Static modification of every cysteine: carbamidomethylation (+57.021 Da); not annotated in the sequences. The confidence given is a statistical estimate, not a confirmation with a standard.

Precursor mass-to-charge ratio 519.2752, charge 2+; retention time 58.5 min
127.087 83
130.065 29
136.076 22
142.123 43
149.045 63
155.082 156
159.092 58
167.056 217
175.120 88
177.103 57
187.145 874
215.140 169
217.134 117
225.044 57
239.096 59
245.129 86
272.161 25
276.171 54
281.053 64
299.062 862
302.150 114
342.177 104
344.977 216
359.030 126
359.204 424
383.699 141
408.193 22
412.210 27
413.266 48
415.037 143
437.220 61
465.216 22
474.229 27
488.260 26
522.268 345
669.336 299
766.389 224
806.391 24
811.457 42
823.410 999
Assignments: 175.120 -> y(1) +R | 359.204 -> y(3) +PS | 522.268 -> y(4) +Y | 669.336 -> y(5) +F | 766.389 -> y(6) +P | 383.699 -> y(6)²⁺ | 823.410 -> y(7) +G | 412.210 -> y(7)²⁺ | 215.140 -> b(2) +TL | 272.161 -> b(3) +G | 342.177 -> y(3)-NH3 | 806.391 -> y(7)-NH3 | 187.145 -> a(2) | 127.087 -> int GP-CO | 155.082 -> int GP | 217.134 -> int PF-CO | 245.129 -> int PF | 302.150 -> int GPF | 408.193 -> int PFY | 465.216 -> int GPFY | 136.076 -> imm Y
Putative peptide: TLGPFYPSR
P(correct): 0.99
Modified residues: none | Elemental formula: C49H72N12O13 | Calculated monoisotopic mass: 1036.5342 Da | Mass error: +1.6 ppm | Matched intensity: 66% | Backbone bonds with an ion: 6 of 8 | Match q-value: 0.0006 | Taxon: Homo sapiens | Precursor neutral mass: 1036.536 Da

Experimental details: Origin (species): Homo sapiens. The sample: material: lens fiber cells; extract: urea-insoluble fraction. The digestion used trypsin. The fragmentation method was HCD, and the measurements were made on Q Exactive.